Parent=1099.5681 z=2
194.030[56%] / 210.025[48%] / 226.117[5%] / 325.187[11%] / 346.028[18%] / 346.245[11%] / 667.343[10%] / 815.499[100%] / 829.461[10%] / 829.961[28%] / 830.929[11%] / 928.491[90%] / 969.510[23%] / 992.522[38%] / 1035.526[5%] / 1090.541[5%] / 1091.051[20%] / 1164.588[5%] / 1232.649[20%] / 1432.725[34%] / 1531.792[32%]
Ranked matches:
- VDGAPQVVAEGVSKEAAEDAKK (prob. 90%)
Elemental formula: C93H156N26O35 | Calculated monoisotopic mass: 2197.1226 Da | Taxon: Pseudomonas putida | Neutral mass: 2197.122 Da
Explained peaks:
m/z 928.49: y(18)++
m/z 992.52: y(20)++
m/z 1432.73: y(14)+
m/z 1531.79: y(15)+
m/z 1232.65: y(12)+
m/z 1091.05: prec-NH3++
m/z 346.25: y(3)+
m/z 325.19: internal PQV
m/z 667.34: b(7)+
m/z 226.12: internal PQ

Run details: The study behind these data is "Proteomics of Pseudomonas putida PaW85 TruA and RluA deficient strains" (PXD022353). Organism of origin: Pseudomonas putida KT2440. The protein sample was treated with trypsin for digestion. MS/MS acquired on LTQ Orbitrap XL.